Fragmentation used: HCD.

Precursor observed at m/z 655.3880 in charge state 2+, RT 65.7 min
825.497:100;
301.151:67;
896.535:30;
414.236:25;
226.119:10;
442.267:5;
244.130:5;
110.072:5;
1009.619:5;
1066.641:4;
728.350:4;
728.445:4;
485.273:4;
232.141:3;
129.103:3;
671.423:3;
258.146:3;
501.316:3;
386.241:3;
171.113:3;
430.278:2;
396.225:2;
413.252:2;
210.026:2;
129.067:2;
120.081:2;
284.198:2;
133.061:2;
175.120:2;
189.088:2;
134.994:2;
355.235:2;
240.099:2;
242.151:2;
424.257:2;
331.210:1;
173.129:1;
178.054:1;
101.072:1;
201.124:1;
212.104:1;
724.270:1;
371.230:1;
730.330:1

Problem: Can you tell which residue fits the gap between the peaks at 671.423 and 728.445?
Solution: The gap equals 57.022 and corresponds to glycine (G), which has a residue mass of 57.021.

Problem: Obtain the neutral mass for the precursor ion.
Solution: First m/z − 1.00728, then × 2: 1308.761 Da.

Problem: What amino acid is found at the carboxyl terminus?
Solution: R = arginine.

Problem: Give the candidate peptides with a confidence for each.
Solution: (carb)-SLGLAPGGLAVVGR
Reliability: 0.99
Not ruled out: nothing close

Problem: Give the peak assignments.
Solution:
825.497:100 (y9+);
301.151:67 (b3+);
896.535:30 (y10+);
414.236:25 (b4+);
226.119:10 (b2-H2O+);
442.267:5 (n/a);
244.130:5 (b2+);
110.072:5 (n/a);
1009.619:5 (y11+);
1066.641:4 (y12+);
728.350:4 (n/a);
728.445:4 (y8+);
485.273:4 (b5+);
232.141:3 (y2+);
129.103:3 (n/a);
671.423:3 (y7+);
258.146:3 (n/a);
501.316:3 (y5+);
386.241:3 (a4+);
171.113:3 (int(LG));
430.278:2 (y4+);
396.225:2 (b4-H2O+);
413.252:2 (y9++);
210.026:2 (n/a);
129.067:2 (n/a);
120.081:2 (n/a);
284.198:2 (int(LGL));
133.061:2 (n/a);
175.120:2 (y1+);
189.088:2 (n/a);
134.994:2 (n/a);
355.235:2 (int(LGLA));
240.099:2 (n/a);
242.151:2 (int(GLA));
424.257:2 (n/a);
331.210:1 (y3+);
173.129:1 (n/a);
178.054:1 (n/a);
101.072:1 (n/a);
201.124:1 (n/a);
212.104:1 (int(PGG));
724.270:1 (n/a);
371.230:1 (n/a);
730.330:1 (n/a)